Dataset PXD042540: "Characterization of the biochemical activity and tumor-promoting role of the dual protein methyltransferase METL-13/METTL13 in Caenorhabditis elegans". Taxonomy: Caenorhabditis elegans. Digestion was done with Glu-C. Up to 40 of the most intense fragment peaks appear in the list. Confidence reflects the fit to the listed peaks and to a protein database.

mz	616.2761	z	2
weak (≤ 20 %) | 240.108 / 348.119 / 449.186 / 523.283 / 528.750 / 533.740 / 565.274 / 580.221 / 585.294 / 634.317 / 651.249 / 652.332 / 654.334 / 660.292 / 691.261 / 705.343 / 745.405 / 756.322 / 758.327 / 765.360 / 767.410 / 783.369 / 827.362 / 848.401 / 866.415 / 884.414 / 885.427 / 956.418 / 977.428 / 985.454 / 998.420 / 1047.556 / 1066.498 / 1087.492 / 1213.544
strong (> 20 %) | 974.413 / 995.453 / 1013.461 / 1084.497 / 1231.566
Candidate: EKPPAEMTEAE
Confidence in the match: confident, 99%
Theoretical neutral mass: 1230.5438 Da
Matched intensity: 49%
Observed mass: 1230.538 Da
Peak assignments: y4 = 449.186, b5 = 523.283, b10-H2O++ = 533.740, y5 = 580.221, b6-H2O = 634.317, b6 = 652.332, y6-H2O = 691.261, b7-H2O = 765.360, b7 = 783.369, b8-H2O = 866.415, b8 = 884.414, y9 = 974.413, b9-H2O = 995.453, b9 = 1013.461, b10-H2O = 1066.498, b10 = 1084.497